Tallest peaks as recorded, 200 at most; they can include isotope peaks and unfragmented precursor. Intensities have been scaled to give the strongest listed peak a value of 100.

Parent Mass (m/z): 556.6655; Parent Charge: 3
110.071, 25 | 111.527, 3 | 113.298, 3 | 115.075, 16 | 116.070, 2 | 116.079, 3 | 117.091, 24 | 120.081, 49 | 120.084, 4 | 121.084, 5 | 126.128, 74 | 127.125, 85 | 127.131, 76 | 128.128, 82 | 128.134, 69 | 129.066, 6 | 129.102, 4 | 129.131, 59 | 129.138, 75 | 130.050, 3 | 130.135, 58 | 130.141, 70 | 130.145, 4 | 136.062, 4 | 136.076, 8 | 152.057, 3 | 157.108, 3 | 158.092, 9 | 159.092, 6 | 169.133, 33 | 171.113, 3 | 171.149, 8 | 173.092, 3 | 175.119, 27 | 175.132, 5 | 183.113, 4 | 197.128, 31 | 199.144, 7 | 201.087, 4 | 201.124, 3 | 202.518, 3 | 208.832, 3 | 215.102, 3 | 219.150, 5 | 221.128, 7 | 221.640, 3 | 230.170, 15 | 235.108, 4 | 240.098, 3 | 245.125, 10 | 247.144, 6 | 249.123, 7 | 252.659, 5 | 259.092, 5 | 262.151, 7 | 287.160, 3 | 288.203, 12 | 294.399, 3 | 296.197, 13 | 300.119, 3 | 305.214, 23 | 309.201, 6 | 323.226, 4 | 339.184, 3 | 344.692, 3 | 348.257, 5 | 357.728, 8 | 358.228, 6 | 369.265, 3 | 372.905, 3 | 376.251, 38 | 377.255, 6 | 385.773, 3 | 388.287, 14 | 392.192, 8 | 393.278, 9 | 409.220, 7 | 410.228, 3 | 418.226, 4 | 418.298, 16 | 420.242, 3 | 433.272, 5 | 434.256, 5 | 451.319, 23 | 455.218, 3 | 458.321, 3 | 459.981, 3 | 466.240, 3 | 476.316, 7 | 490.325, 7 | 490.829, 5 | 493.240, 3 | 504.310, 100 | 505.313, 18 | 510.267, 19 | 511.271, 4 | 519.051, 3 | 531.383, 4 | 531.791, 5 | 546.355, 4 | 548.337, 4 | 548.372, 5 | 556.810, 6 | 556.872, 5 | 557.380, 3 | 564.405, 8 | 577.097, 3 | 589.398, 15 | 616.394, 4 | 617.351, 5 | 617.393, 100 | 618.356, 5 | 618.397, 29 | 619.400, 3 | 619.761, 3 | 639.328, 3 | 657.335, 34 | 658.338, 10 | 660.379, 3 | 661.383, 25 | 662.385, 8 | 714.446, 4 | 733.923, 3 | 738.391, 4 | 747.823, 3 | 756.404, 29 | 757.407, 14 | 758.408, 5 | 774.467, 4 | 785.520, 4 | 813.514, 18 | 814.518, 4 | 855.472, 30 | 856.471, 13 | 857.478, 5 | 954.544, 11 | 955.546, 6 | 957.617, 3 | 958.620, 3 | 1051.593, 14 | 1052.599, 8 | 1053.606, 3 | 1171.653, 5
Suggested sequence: [+304.2071]-AQLPVVVFTFSR (prob. 99%)
Molecular formula: C73[13C]7H127N17[15N]2O19 | Precursor error: +0.9 ppm | Intensity explained: 76% | Bond coverage: 11 of 11 | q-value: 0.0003 | Source protein: Superkiller complex protein 2 (SKIC2, Q15477) | Taxon: Homo sapiens | Observed mass: 1666.975 Da
Ion assignments:
120.08 immonium F
121.08 immonium F M+1
126.13 reporter
127.13 reporter
127.13 reporter
128.13 reporter
128.13 reporter
129.13 reporter
129.14 reporter
130.14 reporter
130.14 reporter
130.15 reporter
157.11 y1-H2O
158.09 y1-NH3
169.13 PV-CO internal
171.15 VV-CO internal
175.12 y1
197.13 PV internal
199.14 VV internal
219.15 VF-CO internal
221.13 FT-CO internal
235.11 FS internal
245.13 y2-NH3
247.14 VF internal
249.12 FT internal
262.15 y2
296.20 PVV internal
305.21 tag ion
348.26 a1
376.25 b1
377.26 b1 M+1
392.19 y3-NH3
409.22 y3
476.32 a2
493.24 y4-NH3
504.31 b2
505.31 b2 M+1
510.27 y4
511.27 y4 M+1
589.40 a3
617.39 b3
618.40 b3 M+1
619.40 b3 M+2
639.33 y5-H2O
657.34 y5
658.34 y5 M+1
714.45 b4
738.39 y6-H2O
756.40 y6
757.41 y6 M+1
758.41 y6 M+2
785.52 a5
813.51 b5
814.52 b5 M+1
855.47 y7
856.47 y7 M+1
857.48 y7 M+2
954.54 y8
955.55 y8 M+1
1051.59 y9
1052.60 y9 M+1
1053.61 y9 M+2

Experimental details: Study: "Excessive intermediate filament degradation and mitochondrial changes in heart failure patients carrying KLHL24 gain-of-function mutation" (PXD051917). The specimen is from Homo sapiens. Proteins were subjected to digestion with trypsin. MS instrument: Orbitrap Exploris 480 | fragmentation: HCD.